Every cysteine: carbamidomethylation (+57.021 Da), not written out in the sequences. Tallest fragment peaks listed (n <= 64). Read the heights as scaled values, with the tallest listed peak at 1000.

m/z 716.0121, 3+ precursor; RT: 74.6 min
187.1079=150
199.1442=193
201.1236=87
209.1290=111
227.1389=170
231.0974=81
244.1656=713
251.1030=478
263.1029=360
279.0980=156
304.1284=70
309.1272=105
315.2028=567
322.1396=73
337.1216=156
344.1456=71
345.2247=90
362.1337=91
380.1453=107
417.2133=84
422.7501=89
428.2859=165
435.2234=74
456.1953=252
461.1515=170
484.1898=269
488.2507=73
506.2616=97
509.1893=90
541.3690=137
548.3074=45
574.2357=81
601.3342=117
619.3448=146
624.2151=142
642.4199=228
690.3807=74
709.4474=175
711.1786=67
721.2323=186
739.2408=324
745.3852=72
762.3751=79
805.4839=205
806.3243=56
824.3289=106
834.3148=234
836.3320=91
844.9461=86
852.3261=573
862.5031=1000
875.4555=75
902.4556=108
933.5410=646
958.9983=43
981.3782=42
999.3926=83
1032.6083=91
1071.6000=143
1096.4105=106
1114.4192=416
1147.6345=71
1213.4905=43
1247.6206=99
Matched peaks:
y8: 862.5031
y2: 244.1656
y9: 933.5410
b7: 852.3261
y3: 315.2028
a2: 251.1030
b9: 1114.4192
internal FD: 263.1029
b6: 739.2408
b7-H2O: 834.3148
y6: 642.4199
y7: 805.4839
b6-H2O: 721.2323
internal TEDD: 461.1515
y2-NH3: 227.1389
y4: 428.2859
b2: 279.0980
b5: 624.2151
y5: 541.3690
b3: 380.1453
b9-H2O: 1096.4105
a7: 824.3289
y10: 1032.6083
b3-H2O: 362.1337
b4: 509.1893
y8-H2O²⁺: 422.7501
b8: 999.3926
internal TE: 231.0974
internal GYTL: 435.2234
internal GYT: 322.1396
y11: 1147.6345
internal DDI: 344.1456
internal GYT-H2O: 304.1284
b10: 1213.4905
b8-H2O: 981.3782
Call: N(+0.98)YTEDDIFDVAGYTLIAPK
Conf.: confident, 99%
PTMs: deamidation on N1
Elemental formula: C98H144N20O34
Theoretical neutral mass: 2145.0154 Da
Precursor error: -0.4 ppm
Share of listed intensity explained: 72%
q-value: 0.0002
Source protein: Photosystem II extrinsic protein V (psbV, Q55013)
Organism: Synechocystis sp.
Neutral mass: 2145.014 Da
Stretches of unproven order: N1-Y2, P18-K19

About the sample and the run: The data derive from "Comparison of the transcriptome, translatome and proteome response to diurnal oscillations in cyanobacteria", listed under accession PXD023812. Species of origin: Synechocystis sp. PCC 6803 substr. GT-I. Experimental condition: strain: PCC 6803 substrain GT-I; material: cells; medium: BG-11; setting: turbidostat photobioreactor, artificial day-night light regime, 7% CO2. Digestion protease: trypsin. Run on Q Exactive HF, fragmented with HCD.